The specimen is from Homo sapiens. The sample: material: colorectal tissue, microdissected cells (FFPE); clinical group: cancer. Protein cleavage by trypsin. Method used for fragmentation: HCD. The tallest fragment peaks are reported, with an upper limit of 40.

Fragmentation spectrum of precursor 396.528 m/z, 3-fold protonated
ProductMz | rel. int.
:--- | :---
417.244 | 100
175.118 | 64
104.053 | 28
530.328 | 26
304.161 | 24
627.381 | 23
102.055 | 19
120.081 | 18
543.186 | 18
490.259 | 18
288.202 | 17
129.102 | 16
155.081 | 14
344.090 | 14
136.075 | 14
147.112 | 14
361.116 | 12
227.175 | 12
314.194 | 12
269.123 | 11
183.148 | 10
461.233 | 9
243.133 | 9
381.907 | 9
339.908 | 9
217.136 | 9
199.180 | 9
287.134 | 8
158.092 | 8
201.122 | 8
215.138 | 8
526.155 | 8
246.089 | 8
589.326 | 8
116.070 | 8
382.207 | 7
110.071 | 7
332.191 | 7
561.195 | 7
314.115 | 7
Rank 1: EAMNDPLLER - 99%
Theoretical neutral mass: 1186.5652 Da
Share of listed intensity explained: 63%
Bonds covered: 5 of 9
Species: Homo sapiens
Stretches of unproven order: E1-D5
Labelled peaks:
* 102.06 = a1
* 104.05 = imm M
* 158.09 = y1-NH3
* 175.12 = y1
* 199.18 = internal-LL-CO
* 215.14 = internal-LE-CO
* 227.18 = internal-LL
* 243.13 = internal-LE
* 246.09 = internal-MN
* 287.13 = y2-NH3
* 304.16 = y2
* 314.12 = b3-H2O
* 314.19 = y5++
* 361.12 = internal-MND
* 417.24 = y3
* 530.33 = y4
* 543.19 = b5-H2O
* 561.20 = b5
* 627.38 = y5